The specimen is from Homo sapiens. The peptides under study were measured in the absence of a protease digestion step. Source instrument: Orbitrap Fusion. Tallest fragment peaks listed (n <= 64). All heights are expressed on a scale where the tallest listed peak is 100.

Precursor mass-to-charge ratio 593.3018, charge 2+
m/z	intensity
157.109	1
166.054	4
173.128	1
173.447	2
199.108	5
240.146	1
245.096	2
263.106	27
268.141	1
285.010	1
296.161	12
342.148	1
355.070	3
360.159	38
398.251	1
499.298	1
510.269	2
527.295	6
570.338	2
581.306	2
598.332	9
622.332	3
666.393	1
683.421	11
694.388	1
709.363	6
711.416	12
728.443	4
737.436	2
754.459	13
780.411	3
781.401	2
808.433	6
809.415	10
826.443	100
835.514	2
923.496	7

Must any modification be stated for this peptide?
Yes, namely oxidation on M10.

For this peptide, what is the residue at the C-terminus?
M = methionine.

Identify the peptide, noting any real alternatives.
RQIEALDPPM(+15.99), probability 99%

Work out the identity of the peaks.
166.054 -> y1, 263.106 -> y2, 360.159 -> y3, 398.251 -> b3, 527.295 -> b4, 598.332 -> b5, 711.416 -> b6, 826.443 -> b7, 923.496 -> b8, 199.108 -> y2-64, 245.096 -> y2-18, 296.161 -> y3-64, 342.148 -> y3-18, 268.141 -> b2-17, 510.269 -> b4-17, 581.306 -> b5-17, 694.388 -> b6-17, 808.433 -> b7-18, 809.415 -> b7-17, 499.298 -> a4, 570.338 -> a5, 683.421 -> a6

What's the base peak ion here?
What appears at m/z 826.443 is b7, namely the first 7 residues (RQIEALD), charge 1+.

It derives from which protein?
TRAF-type zinc finger domain-containing protein 1 (TRAFD1, O14545), residues 170 to 179.